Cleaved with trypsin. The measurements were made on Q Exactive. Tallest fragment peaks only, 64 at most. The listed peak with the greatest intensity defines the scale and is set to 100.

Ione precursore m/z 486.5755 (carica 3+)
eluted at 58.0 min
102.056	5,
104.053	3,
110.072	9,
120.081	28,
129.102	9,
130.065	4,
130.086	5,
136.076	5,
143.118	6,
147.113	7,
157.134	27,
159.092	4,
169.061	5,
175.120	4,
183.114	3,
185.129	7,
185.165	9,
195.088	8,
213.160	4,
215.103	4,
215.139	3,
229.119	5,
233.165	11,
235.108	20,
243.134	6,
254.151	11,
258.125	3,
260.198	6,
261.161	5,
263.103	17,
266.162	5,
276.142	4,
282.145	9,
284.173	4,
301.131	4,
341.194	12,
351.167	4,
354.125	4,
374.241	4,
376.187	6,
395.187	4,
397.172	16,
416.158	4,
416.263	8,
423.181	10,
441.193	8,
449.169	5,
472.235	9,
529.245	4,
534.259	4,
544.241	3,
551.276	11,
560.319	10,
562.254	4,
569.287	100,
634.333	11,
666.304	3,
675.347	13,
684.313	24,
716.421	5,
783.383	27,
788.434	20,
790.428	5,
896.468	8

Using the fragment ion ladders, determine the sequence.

In neutral form, the 3+ precursor at m/z 486.5755 has a mass of 1456.705 Da.

y ions: C-terminus first, starting mass water plus a proton (19.018):
y1 147.113: +128.095 = K
y2 284.173: +137.060 = H
y3 341.194: +57.021 = G
y4 472.235: +131.041 = M
y5 569.287: +97.052 = P
y6 684.313: +115.026 = D
y7 783.383: +99.070 = V
y8 896.468: +113.085 = L/I
What remains between the final y ion and the whole peptide (MH+)? 561.24 = a gap of unknown composition

The steps fix [561.24]LVDPMGHK, where a mass stands for residues that they leave open. L stands for leucine or isoleucine, which have the same mass.

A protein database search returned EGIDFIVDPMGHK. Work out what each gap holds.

The gap of 561.24 is EGIDF, calculated 561.243.
Its calculated mass is 1456.702 Da, and the precursor gives 1456.705.

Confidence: secure, 99%
Fragment matches: {"a1": 102.056, "imm(M)": 104.053, "imm(H)": 110.072, "imm(F)": 120.081, "y1-H2O": 129.102, "y1-NH3": 130.086, "y1": 147.113, "b2-H2O": 169.061, "internal IV-CO": 185.165, "internal GH": 195.088, "internal IV": 213.160, "internal VD": 215.103, "internal ID": 229.119, "internal FI-CO": 233.165, "internal DF-CO": 235.108, "internal FI": 261.161, "internal DF": 263.103, "y2-H2O": 266.162, "b3-H2O": 282.145, "y2": 284.173, "y3": 341.194, "internal IDF": 376.187, "b4-H2O": 397.172, "internal PMGH": 423.181, "y4": 472.235, "a5": 534.259, "b5-H2O": 544.241, "b5": 562.254, "y5": 569.287, "y6-H2O": 666.304, "y6": 684.313, "y7": 783.383, "y8": 896.468}
Probably co-isolated: AILDWNLK (2+), giving b2 185.129, y2 260.198, y3 374.241, y4 560.319, y5 675.347, y6 788.434